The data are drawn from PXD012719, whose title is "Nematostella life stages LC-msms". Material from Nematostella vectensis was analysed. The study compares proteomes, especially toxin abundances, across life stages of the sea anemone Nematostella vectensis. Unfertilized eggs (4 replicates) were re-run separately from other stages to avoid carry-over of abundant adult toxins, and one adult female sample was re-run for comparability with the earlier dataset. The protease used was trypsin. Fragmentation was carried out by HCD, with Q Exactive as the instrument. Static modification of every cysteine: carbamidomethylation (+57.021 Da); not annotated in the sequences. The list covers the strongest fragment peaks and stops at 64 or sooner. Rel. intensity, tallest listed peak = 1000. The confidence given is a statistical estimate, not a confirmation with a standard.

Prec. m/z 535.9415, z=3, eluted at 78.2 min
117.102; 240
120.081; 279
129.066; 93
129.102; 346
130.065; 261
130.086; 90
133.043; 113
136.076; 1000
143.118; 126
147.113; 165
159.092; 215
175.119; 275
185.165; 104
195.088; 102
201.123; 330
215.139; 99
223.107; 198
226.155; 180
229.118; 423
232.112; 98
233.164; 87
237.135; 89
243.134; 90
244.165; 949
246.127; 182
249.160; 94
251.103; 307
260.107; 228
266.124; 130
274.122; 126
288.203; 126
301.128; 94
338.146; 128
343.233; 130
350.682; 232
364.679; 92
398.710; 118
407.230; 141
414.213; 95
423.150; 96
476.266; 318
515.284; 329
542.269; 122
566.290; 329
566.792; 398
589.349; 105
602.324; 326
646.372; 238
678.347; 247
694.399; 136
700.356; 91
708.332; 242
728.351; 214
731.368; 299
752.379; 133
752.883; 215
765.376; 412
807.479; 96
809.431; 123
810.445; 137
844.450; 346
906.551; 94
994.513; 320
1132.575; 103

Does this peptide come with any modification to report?
None to report.

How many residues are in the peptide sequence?
Length: 13 residues.

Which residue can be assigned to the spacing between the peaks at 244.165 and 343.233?
For a gap of 99.068, the match is valine (V), with residue mass 99.068.

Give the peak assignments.
- 129.102: y1-H2O
- 130.086: y1-NH3
- 136.076: imm. Y
- 147.113: y1
- 159.092: imm. W
- 226.155: y2-H2O
- 244.165: y2
- 249.160: a2
- 343.233: y3
- 364.679: b5^2
- 414.213: b3
- 423.150: int(SYGD)
- 515.284: y5
- 542.269: b4
- 678.347: y6
- 700.356: a5
- 728.351: b5
- 765.376: y7

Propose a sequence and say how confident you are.
LYHQWLSYGDVPK
Assignment confidence: 99%

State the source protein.
DNA primase (NEMVEDRAFT_v1g170128, A7SFT3), residues 35 to 47.

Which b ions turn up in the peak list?
b3, b4 and b5.

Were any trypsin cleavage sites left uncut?
It has none.